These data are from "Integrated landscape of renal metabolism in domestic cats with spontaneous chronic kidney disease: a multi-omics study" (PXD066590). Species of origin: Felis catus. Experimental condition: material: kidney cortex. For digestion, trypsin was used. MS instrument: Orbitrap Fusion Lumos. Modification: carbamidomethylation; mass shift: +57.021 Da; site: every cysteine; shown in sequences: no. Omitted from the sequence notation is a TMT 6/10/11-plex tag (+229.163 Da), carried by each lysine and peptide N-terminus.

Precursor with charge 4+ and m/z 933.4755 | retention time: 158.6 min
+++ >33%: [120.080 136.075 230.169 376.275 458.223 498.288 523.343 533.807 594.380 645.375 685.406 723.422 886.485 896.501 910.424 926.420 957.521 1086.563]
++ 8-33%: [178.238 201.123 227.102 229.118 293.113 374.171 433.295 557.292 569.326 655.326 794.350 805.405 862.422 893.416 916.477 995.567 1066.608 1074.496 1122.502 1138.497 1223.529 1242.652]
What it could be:
1. VLQDPNVAAFM[+15.9949]VEPIQGEAGVVVPDPGYMMGVR (0.25)
2. VLQDPNVAAFMVEPIQGEAGVVVPDPGYMM[+15.9949]GVR (0.15)
3. VLQDPNVAAFMVEPIQGEAGVVVPDPGYM[+15.9949]MGVR (0.15)
Neutral mass: 3729.873 Da
Assigned peaks (best match): 120.08: Imm-F; 136.08: Imm-Y; 230.17: tag ion; 685.41: b4; 896.50: b6; 910.42: y8; 995.57: b7; 1066.61: b8; 1122.50: y10